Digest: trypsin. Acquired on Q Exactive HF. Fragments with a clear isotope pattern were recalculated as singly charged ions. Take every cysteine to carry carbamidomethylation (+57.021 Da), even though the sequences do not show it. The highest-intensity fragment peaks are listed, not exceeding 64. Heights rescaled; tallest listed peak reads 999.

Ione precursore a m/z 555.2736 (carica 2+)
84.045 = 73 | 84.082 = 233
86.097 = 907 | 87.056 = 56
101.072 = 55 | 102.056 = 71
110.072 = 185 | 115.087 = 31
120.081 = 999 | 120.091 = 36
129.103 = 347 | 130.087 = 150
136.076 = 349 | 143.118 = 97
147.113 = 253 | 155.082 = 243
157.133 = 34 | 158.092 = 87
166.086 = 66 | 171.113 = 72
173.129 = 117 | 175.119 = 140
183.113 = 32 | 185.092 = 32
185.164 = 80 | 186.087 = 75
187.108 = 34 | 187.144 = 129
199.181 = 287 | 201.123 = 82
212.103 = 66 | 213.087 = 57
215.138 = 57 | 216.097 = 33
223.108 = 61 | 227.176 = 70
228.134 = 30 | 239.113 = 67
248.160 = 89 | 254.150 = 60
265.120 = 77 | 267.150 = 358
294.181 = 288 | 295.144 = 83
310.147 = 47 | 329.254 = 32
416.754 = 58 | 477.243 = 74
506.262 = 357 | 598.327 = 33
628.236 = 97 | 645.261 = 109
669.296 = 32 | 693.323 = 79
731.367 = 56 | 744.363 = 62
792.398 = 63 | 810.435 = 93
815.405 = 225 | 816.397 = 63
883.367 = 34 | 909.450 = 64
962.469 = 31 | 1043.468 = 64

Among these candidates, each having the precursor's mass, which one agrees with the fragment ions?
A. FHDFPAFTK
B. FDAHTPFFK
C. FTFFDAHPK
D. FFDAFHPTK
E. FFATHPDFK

Answer: E

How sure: very high, 99%
Assignments:
  84.082 imm. K-NH3
  110.072 imm. H
  120.081 imm. F
  129.103 y1-H2O
  130.087 y1-NH3
  147.113 y1
  267.150 a2
  294.181 y2
  295.144 b2
  506.262 y4
  744.363 y6
  815.405 y7
  962.469 y8